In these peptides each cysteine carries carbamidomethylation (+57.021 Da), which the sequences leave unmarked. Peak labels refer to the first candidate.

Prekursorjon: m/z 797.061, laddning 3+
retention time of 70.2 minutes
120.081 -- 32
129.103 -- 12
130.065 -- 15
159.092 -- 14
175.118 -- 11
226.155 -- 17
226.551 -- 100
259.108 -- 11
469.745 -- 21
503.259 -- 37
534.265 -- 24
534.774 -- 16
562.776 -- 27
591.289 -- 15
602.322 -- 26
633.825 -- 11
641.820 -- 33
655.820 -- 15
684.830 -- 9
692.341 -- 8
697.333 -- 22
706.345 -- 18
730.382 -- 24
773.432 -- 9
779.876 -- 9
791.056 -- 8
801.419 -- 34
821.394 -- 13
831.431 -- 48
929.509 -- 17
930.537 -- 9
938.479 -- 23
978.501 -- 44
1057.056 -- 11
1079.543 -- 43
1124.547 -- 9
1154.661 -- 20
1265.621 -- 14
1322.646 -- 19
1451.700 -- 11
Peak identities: 120.081 (Imm-F); 159.092 (Imm-W); 175.118 (y1+); 259.108 (b2-H2O+); 469.745 (b8++); 503.259 (y5+); 534.265 (b9++); 562.776 (b10++); 591.289 (b5+); 602.322 (y6+); 655.820 (b11++); 697.333 (b12-H2O++); 706.345 (b12++); 730.382 (y7+); 773.432 (a7+); 779.876 (b13++); 791.056 (parent-H2O+++); 801.419 (b7+); 821.394 (b14-H2O++); 831.431 (y8+); 938.479 (b8+); 978.501 (y9+); 1079.543 (y10+); 1124.547 (b10+); 1265.621 (y11+); 1322.646 (y12+); 1451.700 (y13+)
Ranking:
1. [Acetyl]-SFASRPLHEGWTFTQVGEAAR - near certain, 99%
Cleavages seen: 12 of 20; Order not shown by the fragments: S1-R5, P6-L7, G17-A20

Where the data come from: Origin (species): Fomitopsis pinicola. The protease used was trypsin. Acquisition was done on Orbitrap Exploris 480.